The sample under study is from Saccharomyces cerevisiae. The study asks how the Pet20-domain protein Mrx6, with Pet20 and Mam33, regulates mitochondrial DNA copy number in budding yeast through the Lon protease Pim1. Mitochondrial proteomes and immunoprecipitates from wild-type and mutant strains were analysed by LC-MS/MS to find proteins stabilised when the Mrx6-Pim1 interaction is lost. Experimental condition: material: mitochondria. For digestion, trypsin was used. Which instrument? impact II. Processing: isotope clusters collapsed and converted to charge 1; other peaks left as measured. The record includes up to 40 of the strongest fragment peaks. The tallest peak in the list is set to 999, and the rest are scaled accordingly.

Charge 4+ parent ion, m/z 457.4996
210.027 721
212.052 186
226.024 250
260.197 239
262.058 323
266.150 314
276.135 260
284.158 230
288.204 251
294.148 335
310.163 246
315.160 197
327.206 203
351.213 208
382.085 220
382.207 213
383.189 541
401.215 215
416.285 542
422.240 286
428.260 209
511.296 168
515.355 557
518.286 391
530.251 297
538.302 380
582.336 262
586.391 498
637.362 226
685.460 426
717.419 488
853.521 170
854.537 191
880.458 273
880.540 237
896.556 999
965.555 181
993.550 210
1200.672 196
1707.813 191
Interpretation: SQKGEPPRLPESVFQK - 0.90
Theoretical neutral mass: 1825.9686 Da | Precursor mass error: +0.4 ppm | Cleavages seen: 6 of 15 | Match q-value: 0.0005 | Observed mass: 1825.969 Da | Residues whose order the peaks leave open: S1-G4, P7-R8, P10-V13, F14-K16
Interpreted peaks: b5 at 530.251 | y3 at 422.240 | b8 at 880.458 | b4 at 401.215 | b9 at 993.550 | y10 at 1200.672 | a9 at 965.555